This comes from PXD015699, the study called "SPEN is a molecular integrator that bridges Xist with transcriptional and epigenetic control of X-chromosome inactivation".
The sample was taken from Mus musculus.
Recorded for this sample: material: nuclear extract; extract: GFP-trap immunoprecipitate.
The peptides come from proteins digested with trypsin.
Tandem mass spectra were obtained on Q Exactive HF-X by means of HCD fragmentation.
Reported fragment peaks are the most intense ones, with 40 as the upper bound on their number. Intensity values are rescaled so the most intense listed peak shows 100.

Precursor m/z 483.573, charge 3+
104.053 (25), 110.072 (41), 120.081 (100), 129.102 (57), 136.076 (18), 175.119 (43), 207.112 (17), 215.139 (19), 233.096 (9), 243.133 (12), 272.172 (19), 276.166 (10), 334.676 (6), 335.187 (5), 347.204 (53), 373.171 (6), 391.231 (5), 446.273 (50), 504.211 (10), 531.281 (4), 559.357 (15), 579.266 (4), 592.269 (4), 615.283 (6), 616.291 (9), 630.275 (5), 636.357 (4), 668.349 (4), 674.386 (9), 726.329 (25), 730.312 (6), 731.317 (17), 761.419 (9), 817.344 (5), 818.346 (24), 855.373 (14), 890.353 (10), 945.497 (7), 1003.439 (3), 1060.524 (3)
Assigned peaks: [(175.119, "y1 +R"), (276.166, "y2 +T"), (347.204, "y3 +A"), (446.273, "y4 +V"), (559.357, "y5 +L"), (674.386, "y6 +D"), (761.419, "y7 +S"), (945.497, "y9 +PS"), (1060.524, "y10 +D"), (504.211, "b4"), (890.353, "b8"), (1003.439, "b9 +L"), (233.096, "a2"), (373.171, "internal-EKD"), (104.053, "immonium M")]
First choice: MEKDPSSDLVATR (very high)
Modifications: none | Molecular formula: C59H101N17O23S | Cleavages seen: 9 of 12 | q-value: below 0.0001 | Source protein: Transcription termination factor 2 (Ttf2, Q5NC05) | Species: Mus musculus | Observed mass: 1447.697 Da | Residues whose order the peaks leave open: M1-K3, P5-S6